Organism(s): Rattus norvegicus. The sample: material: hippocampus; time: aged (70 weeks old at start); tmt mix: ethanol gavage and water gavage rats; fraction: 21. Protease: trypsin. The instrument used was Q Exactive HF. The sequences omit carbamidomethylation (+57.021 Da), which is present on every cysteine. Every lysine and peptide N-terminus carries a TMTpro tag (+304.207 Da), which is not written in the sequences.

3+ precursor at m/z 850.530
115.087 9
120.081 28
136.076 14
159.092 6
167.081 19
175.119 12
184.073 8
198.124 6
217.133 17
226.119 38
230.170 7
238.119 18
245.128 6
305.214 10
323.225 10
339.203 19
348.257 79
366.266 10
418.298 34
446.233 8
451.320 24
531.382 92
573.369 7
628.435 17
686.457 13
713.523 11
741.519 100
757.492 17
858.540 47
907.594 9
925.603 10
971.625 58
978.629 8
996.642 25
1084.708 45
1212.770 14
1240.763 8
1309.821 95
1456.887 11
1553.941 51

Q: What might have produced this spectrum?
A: {"LIPLPSAPFPQIITALVSVLR": "99%"}

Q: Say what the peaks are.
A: imm(F) at 120.081, y1 at 175.119, internal-PQ-CO at 198.124, internal-PF-CO at 217.133, internal-PQ at 226.119, internal-PF at 245.128, whole tag at 305.214, internal-PQI at 339.203, b1 at 418.298, b2 at 531.382, y5 at 573.369, b3 at 628.435, y6 at 686.457, a4 at 713.523, b4 at 741.519, y7 at 757.492, y8 at 858.540, b6-H2O at 907.594, b6 at 925.603, y9 at 971.625, b7-H2O at 978.629, b7 at 996.642, y10 at 1084.708, y11 at 1212.770, b9 at 1240.763, y12 at 1309.821, y13 at 1456.887, y14 at 1553.941

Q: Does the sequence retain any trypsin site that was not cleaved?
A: None.